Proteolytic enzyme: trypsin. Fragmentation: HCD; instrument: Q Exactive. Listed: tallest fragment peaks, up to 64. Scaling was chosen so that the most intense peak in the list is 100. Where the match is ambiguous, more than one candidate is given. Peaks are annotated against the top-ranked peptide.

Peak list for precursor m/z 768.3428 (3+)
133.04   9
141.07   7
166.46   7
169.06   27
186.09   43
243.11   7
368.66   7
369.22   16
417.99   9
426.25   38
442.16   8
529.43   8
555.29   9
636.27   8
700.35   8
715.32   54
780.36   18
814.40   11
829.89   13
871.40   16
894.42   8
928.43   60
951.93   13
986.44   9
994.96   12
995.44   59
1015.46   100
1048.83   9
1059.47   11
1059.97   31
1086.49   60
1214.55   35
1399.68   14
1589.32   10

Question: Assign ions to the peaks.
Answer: {"y3 +PPR": 369.22, "y4 +G": 426.25, "y5 +E": 555.29, "y6 +C[Carbamidomethyl]": 715.32, "y7 +V": 814.40, "y8 +G": 871.40, "y9 +G": 928.43, "y10 +S": 1015.46, "y11 +A": 1086.49, "y12 +Q": 1214.55, "y13 +K[Carbamidomethyl]": 1399.68, "y13^2": 700.35, "y14^2 +C[Carbamidomethyl]": 780.36, "y15^2 +V": 829.89, "y16^2 +E": 894.42, "y18^2 +SN": 994.96, "y19^2 +E": 1059.47, "b2 +GQ": 186.09, "y18-17^2": 986.44, "b2-17": 169.06, "b11-17^2": 636.27, "immonium C(cam)": 133.04}

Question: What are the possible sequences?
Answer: GQESNEVC[Carbamidomethyl]K[Carbamidomethyl]QASGGVC[Carbamidomethyl]EGPPR (high, 90%)